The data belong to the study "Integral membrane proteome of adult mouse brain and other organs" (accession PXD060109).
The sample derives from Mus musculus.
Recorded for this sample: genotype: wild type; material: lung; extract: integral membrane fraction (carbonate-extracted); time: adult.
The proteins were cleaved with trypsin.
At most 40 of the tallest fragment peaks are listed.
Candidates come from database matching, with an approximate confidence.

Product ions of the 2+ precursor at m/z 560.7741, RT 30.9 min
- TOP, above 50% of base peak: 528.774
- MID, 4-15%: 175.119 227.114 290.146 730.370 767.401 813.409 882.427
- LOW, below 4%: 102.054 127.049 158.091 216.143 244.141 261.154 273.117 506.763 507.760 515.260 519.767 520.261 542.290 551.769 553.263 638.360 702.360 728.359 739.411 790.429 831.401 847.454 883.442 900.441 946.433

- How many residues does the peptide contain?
  It contains 9 residues.

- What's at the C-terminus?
  Arginine, R.

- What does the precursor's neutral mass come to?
  1119.534 Da, calculated as (m/z − 1.00728) × 2.

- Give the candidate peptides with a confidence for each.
  1. SRM(ox)PTLEDR, 99%

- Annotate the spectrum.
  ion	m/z
imm(E)	102.05
y1-NH3	158.09
y1	175.12
a2	216.14
b2-NH3	227.11
b2	244.14
y2-NH3	273.12
y2	290.15
precursor-CH4SO^2+	528.77
precursor-H2O^2+	551.77
b6-CH4SO	638.36
b6	702.36
y6	730.37
b7-CH4SO	767.40
y7-CH4SO	813.41
b7	831.40
b8-CH4SO	882.43
b8	946.43

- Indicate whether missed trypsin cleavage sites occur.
  1, after R2.

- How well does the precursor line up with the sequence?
  Theoretical m/z 560.7744; mass error -0.5 ppm.